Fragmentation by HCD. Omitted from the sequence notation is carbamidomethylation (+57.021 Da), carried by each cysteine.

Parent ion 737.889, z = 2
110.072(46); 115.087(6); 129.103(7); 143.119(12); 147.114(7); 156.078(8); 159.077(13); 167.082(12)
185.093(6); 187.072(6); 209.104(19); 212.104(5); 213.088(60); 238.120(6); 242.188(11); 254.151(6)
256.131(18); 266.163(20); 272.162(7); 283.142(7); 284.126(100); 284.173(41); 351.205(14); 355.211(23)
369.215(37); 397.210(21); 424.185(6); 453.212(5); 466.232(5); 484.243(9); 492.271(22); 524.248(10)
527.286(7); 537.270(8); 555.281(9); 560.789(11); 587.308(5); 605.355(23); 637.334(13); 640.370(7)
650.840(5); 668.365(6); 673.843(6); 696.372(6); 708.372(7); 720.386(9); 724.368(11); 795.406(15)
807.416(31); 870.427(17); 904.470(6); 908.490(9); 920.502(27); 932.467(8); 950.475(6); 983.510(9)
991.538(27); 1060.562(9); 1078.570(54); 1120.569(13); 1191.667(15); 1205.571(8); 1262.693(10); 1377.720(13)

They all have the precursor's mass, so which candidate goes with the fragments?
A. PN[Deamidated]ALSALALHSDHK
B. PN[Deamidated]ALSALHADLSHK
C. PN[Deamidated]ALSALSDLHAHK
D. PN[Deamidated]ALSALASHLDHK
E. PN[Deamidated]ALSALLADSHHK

C, sequence PN[Deamidated]ALSALSDLHAHK.

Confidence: 99%
Peak labels: immonium H 110.072 | y1-H2O 129.103 | y1 147.114 | int. SA 159.077 | a2 185.093 | int. N[Deamidated]A 187.072 | int. HA 209.104 | b2 213.088 | int. ALS-H2O 254.151 | a3 256.131 | y2-H2O 266.163 | int. ALS 272.162 | b3 284.126 | y2 284.173 | y3 355.211 | a4 369.215 | b4 397.210 | int. SDLH 453.212 | b5-H2O 466.232 | b5 484.243 | y4 492.271 | a6 527.286 | b6-H2O 537.270 | b6 555.281 | b11++ 560.789 | b12-H2O++ 587.308 | y5 605.355 | a7 640.370 | b7 668.365 | y6 720.386 | y7 807.416 | b9 870.427 | y8 920.502 | b10 983.510 | y9 991.538 | y10-H2O 1060.562 | y10 1078.570 | b11 1120.569 | y12 1262.693 | y13 1377.720